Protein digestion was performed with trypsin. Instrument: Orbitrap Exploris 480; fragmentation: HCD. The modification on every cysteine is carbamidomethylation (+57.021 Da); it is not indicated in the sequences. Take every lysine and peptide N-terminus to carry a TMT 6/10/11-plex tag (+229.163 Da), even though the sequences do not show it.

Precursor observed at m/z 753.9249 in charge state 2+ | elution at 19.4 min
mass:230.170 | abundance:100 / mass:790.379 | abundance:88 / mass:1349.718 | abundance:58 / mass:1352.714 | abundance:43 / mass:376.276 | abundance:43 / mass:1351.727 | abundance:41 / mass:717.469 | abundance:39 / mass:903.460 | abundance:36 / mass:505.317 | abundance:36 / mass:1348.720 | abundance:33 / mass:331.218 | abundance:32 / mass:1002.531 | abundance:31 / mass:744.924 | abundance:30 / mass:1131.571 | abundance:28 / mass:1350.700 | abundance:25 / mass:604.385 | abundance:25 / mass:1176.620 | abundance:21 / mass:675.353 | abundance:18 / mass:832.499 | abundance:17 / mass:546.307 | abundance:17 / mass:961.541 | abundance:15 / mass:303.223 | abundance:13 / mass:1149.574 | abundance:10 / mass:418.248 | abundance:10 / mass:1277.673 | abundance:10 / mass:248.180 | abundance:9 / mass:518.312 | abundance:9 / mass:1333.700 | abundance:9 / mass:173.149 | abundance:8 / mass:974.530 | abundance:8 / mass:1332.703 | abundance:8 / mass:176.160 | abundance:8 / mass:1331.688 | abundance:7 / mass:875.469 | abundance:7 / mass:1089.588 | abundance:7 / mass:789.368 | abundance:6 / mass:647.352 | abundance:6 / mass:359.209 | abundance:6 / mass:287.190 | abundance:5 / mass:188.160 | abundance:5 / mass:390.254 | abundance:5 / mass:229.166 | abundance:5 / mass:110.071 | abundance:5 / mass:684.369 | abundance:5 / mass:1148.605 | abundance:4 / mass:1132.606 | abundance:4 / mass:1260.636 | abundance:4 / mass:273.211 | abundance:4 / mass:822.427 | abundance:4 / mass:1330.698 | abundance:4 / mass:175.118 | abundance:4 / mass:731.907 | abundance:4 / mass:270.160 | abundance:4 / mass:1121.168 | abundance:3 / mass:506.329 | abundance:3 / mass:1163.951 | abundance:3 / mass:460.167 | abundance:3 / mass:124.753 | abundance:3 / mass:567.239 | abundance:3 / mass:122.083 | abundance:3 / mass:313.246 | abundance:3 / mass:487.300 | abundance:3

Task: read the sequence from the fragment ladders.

The neutral mass calculated from the precursor m/z 753.9249 and charge 2+ is 1505.835 Da.

With water plus a proton (19.018) as the starting point, the y ladder from the C-terminus reads:
y1 376.276: +357.258 = K(+229.16)
y2 505.317: +129.041 = E
y3 604.385: +99.068 = V
y4 717.469: +113.084 = L/I
y5 832.499: +115.030 = D
y6 961.541: +129.042 = E
y7 1089.588: +128.047 = Q
y8 1176.620: +87.032 = S
How far from the last y ion to MH+? 330.22 = T with the terminal +229.16

Series: b; read from: N-terminus; start: a proton (1.007):
b1 331.218: +330.211 = T with the terminal +229.16
b2 418.248: +87.030 = S
b3 546.307: +128.059 = Q
b4 675.353: +129.046 = E
b5 790.379: +115.026 = D
b6 903.460: +113.081 = L/I
b7 1002.531: +99.071 = V
b8 1131.571: +129.040 = E
From the last b ion up to MH+ less water: 357.26 = K(+229.16)

Peptide match TSQEDLVEK; calc. mass 1505.834 Da. The steps do not tell L from I, so the letters chosen there are not shown by the ladders.

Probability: 0.99
Peak assignments: y1 376.276 | y2 505.317 | y3 604.385 | y4 717.469 | y5 832.499 | y6 961.541 | y7 1089.588 | y8 1176.620 | b1 331.218 | b2 418.248 | b3 546.307 | b4 675.353 | b5 790.379 | b6 903.460 | b7 1002.531 | b8 1131.571 | y2-H2O 487.300 | a1 303.223 | a2 390.254 | a3 518.312 | a4 647.352 | a6 875.469 | a7 974.530 | prec-H2O++ 744.924 | int. SQED 460.167 | cleaved tag 230.170